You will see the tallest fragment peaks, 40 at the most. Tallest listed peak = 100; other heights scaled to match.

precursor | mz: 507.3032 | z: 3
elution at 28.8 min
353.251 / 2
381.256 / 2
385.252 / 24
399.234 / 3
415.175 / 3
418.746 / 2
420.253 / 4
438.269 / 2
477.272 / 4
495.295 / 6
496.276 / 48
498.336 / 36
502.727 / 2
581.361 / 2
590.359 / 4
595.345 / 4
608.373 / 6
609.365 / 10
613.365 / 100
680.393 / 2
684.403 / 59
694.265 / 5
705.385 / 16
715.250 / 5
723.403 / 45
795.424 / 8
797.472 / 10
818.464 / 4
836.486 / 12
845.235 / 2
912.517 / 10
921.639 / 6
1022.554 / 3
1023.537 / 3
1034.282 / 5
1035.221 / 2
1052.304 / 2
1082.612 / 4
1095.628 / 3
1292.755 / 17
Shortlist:
1. QVPIGLDLADILPR - very high
Modifications: none; Matched intensity: 85%; Bonds covered: 9 of 13; Protein: 1,3-beta-glucanosyltransferase (P43SY_004664, A0AAD5M1V6); Position in protein: 244-257
Fragment matches: y3 = 385.252, b4-H2O = 420.253, b4 = 438.269, b5 = 495.295, int(PIGLD) = 496.276, y4 = 498.336, b6-H2O = 590.359, y5-H2O = 595.345, b6 = 608.373, y5 = 613.365, y6 = 684.403, b7-H2O = 705.385, b7 = 723.403, y7 = 797.472, b8-H2O = 818.464, b8 = 836.486, y8 = 912.517, b10 = 1022.554, y10 = 1082.612, y12 = 1292.755

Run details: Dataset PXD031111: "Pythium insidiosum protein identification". Sample species: Pythium sp. PV So7. Sample details: strain: Pi-S; material: cell-free culture filtrate; medium: Sabouraud dextrose broth; time: 7 days; treatment: 37 °C (body temperature). Digestion of the proteins employed trypsin. Instrument = Bruker Daltonics micrOTOF series.